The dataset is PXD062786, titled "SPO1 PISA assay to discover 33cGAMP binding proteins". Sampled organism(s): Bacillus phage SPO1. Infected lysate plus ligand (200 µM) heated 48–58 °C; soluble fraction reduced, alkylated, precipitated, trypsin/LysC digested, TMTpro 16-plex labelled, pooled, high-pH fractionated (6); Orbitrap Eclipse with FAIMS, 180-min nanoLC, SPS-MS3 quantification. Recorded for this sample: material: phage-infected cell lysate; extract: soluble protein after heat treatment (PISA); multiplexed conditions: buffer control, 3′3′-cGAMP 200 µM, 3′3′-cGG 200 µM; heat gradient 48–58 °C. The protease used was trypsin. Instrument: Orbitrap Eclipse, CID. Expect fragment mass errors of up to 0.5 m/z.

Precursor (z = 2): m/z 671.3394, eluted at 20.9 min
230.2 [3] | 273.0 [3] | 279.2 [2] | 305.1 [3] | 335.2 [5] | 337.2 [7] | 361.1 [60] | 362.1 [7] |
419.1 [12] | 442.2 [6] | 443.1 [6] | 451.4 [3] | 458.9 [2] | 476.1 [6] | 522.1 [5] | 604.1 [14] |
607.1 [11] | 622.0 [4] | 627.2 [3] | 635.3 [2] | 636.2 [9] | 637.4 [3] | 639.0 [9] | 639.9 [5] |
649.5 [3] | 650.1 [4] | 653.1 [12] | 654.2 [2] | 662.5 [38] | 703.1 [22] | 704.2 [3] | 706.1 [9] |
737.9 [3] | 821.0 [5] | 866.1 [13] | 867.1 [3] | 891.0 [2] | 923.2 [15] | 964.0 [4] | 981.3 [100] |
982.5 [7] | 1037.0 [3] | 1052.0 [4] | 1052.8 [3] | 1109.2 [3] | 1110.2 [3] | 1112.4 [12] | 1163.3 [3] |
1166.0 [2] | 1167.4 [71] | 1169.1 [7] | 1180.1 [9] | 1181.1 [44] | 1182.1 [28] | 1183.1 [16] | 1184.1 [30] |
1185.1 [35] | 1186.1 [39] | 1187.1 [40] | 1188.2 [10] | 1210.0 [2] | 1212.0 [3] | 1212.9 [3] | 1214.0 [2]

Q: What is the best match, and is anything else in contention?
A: [+304.2071]-NGQVYDADR - very high

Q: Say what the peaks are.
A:
y(3): 361.1
y(5): 639.0
y(8): 923.2
b(1): 419.1
b(3): 604.1
b(4): 703.1
b(6): 981.3
b(8): 1167.4
y(2)-NH3: 273.0
y(5)-NH3: 622.0
y(7) or b(5): 866.1
parent-H2O++: 662.5
y(3) 13C: 362.1
y(5) 13C: 639.9
b(4) 13C: 704.2

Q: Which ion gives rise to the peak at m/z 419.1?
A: Identity of m/z 419.1: b(1) - the first residue (N), charge 1+.